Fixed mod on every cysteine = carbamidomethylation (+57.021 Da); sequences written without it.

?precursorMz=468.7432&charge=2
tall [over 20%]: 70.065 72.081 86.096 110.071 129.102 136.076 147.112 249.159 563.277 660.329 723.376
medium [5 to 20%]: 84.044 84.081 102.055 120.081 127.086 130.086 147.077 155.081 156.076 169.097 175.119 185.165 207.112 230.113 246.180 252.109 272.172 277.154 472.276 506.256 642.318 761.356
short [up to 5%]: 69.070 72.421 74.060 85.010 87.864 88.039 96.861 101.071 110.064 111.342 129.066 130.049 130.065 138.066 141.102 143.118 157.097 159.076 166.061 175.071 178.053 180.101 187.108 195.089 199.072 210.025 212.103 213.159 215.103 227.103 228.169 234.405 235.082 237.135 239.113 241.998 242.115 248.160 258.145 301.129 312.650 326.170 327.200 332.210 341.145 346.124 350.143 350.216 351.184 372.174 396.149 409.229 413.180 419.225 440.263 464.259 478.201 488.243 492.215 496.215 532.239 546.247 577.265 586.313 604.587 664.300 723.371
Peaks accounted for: 147.112: y1 +K, 248.160: y2 +T, 419.225: y4 +GN, 506.256: y5 +S, 563.277: y6 +G, 660.329: y7 +P, 277.154: b2 +IY, 129.102: y1-H2O, 130.086: y1-NH3, 488.243: y5-H2O, 546.247: y6-NH3, 642.318: y7-H2O, 249.159: a2, 127.086: int. PG-CO, 155.081: int. PG, 242.115: int. PGS, 413.180: int. PGSGN, 70.065: imm(P), 74.060: imm(T), 84.081: imm(K-NH3), 86.096: imm(L/I), 136.076: imm(Y)
Putative peptide: IYPGSGNTK 0.99
PTMs: none
Calculated mass: 935.4712 Da
Intensity explained: 57%
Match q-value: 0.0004
Residues the ladder does not order: I1-Y2, G6-N7

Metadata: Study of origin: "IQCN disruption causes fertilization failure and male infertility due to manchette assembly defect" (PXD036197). Taxon: Mus musculus. The digesting enzyme was trypsin. Measurements were performed with Q Exactive HF as the instrument. Where isotope peaks gave a fragment's charge, it was converted to its singly charged m/z.